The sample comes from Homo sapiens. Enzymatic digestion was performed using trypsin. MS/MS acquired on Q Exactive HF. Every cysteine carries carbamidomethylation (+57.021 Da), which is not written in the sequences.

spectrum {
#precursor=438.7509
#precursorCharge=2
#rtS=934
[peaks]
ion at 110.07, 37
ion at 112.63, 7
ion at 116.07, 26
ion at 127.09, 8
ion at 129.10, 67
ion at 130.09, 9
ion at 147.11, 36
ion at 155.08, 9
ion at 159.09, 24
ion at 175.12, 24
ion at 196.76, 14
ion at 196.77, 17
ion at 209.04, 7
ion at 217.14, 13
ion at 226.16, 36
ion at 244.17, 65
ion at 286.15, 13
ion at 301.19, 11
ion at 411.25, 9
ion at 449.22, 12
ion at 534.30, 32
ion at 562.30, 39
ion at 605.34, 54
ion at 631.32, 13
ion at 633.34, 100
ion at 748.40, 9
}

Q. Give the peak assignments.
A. {"y1": 147.11, "y2": 244.17, "b2": 286.15, "b3": 449.22, "b4": 562.30, "b5": 633.34, "y1-H2O": 129.10, "y1-NH3": 130.09, "y2-H2O": 226.16, "a4": 534.30, "a5": 605.34}

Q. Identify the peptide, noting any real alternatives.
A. ERYLAPK - confident, 98%